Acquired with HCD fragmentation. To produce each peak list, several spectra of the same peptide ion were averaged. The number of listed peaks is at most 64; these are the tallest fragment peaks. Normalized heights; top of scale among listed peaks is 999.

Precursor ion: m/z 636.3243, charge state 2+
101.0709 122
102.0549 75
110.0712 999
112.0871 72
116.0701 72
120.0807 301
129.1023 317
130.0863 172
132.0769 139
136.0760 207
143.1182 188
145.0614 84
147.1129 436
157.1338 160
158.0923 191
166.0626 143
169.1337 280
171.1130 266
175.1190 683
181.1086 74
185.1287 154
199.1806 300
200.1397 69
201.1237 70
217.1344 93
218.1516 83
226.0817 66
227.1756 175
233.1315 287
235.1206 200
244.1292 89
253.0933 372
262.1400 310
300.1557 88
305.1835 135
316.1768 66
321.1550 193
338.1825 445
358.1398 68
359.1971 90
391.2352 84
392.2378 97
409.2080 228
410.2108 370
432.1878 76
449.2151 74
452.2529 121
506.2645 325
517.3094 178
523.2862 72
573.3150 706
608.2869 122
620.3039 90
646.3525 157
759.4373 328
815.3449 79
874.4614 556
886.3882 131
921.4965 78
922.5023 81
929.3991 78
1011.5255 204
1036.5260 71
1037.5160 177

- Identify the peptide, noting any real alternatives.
  M(ox)IHDLEATGIR
Probability: 0.99

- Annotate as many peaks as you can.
  m/z 110.0712: immonium H
m/z 175.1190: y1
m/z 874.4614: y8
m/z 759.4373: y7
m/z 506.2645: y9(2+)
m/z 233.1315: a2
m/z 1011.5255: y9
m/z 158.0923: y1-NH3
m/z 517.3094: y5
m/z 646.3525: y6
m/z 608.2869: b5-H2O
m/z 102.0549: immonium E
m/z 449.2151: b4-CH4SO
m/z 112.0871: immonium R-NH3